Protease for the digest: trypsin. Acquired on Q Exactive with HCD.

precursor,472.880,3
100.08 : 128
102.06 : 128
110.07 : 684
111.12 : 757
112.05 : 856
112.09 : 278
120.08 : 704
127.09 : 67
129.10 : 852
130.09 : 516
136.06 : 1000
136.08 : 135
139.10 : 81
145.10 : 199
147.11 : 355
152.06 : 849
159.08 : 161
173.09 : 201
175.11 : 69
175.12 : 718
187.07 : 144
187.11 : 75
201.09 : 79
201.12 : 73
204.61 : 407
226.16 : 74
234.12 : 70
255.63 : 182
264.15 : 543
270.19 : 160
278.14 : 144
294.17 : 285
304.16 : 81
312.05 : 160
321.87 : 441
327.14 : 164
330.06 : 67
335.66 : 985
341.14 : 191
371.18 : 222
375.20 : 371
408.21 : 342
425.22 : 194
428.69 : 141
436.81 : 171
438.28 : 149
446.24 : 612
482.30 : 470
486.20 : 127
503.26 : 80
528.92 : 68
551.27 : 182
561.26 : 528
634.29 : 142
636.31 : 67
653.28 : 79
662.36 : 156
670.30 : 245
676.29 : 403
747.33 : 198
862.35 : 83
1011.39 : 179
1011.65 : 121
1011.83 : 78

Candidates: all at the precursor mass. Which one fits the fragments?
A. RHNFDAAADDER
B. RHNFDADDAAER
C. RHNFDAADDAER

B, namely RHNFDADDAAER. Ion types: b and y; matched: 12 for A, 17 for B and 13 for C.

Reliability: high, 99%
Peak labels:
* 335.66 = b5 2+
* 175.12 = y1
* 120.08 = imm(F)
* 110.07 = imm(H)
* 446.24 = y4
* 561.26 = y5
* 204.61 = b3 2+
* 676.29 = y6
* 375.20 = y3
* 408.21 = b3
* 294.17 = b2
* 112.09 = imm(R-NH3)
* 670.30 = b5
* 371.18 = b6 2+
* 173.09 = internal AE-CO
* 747.33 = y7
* 327.14 = b5-NH3 2+
* 159.08 = internal DA-CO
* 187.07 = internal DA
* 278.14 = b4 2+
* 428.69 = b7 2+
* 102.06 = imm(E)
* 486.20 = b8 2+
* 862.35 = y8
* 304.16 = y2
* 201.09 = internal AE
* 653.28 = b5-NH3